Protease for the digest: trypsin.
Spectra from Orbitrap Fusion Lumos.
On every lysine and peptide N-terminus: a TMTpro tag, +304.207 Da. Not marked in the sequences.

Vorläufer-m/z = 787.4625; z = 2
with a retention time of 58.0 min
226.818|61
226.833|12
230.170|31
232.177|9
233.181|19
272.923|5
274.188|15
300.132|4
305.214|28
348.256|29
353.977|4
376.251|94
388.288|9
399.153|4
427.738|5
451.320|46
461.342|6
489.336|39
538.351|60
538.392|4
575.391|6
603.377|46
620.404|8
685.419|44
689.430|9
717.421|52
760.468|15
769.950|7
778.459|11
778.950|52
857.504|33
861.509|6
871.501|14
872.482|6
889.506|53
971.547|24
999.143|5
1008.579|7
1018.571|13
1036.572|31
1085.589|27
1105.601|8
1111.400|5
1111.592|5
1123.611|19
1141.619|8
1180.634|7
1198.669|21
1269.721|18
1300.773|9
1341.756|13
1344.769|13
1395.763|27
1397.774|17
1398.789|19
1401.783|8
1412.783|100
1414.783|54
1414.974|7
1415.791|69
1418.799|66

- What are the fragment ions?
  451.320 y1 +K, 538.351 y2 +S, 685.419 y3 +F, 857.504 y5 +AT, 971.547 y6 +N, 1085.589 y7 +N, 1198.669 y8 +L, 376.251 b1 +A, 489.336 b2 +L, 603.377 b3 +N, 717.421 b4 +N, 889.506 b6 +AT, 1036.572 b7 +F, 1123.611 b8 +S, 871.501 b6-H2O, 872.482 b6-NH3, 1018.571 b7-H2O, 1105.601 b8-H2O, 348.256 a1, 461.342 a2, 689.430 a4, 861.509 a6, 1008.579 a7, 778.459 precursor-H2O^2, 778.950 precursor-NH3^2, 300.132 NNA internal, 305.214 intact tag

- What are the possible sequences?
  ALNNATFSK
Match probability: 99%
Not ruled out: none in contention

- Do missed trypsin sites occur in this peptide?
  None.

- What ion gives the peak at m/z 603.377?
  Peak at m/z 603.377, assigned b3: the first 3 residues (ALN), charge 1+.

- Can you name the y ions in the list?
  y1, y2, y3, y5, y6, y7 and y8.